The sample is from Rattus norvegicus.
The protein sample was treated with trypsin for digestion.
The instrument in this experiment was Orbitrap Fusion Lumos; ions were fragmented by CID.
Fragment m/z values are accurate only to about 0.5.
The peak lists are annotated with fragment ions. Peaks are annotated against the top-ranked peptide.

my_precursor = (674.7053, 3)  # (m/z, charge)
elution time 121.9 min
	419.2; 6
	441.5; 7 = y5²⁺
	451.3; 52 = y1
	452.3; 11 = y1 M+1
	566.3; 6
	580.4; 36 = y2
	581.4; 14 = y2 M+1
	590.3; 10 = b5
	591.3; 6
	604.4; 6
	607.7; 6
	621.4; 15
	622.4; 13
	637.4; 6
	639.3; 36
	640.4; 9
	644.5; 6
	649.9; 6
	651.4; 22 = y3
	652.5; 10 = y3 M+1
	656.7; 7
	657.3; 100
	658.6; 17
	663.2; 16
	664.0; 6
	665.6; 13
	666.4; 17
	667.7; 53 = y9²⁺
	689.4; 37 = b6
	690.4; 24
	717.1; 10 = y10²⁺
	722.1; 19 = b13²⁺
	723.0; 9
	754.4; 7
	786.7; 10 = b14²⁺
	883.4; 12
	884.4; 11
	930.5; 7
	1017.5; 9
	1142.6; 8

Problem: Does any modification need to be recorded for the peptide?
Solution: Yes, list a TMTpro tag on K15.

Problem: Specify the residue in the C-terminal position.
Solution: Lysine, symbol K.

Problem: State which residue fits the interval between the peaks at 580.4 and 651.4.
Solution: Observed 71.0, residue mass 71.0, matched to alanine (A).

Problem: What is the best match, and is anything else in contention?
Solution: ALFEEVPELLTEAEK(tmtpro)
Match confidence: 99%
Not ruled out: none found

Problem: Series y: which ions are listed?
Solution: y1, y2, y3, y5, y9 and y10.

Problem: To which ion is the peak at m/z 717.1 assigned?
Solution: mz=717.1; ion=y10²⁺; description=the last 10 residues (VPELLTEAEK), charge 2+

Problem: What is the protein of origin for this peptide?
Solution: Bifunctional purine biosynthesis protein ATIC (Atic, O35567), residues 510 to 524.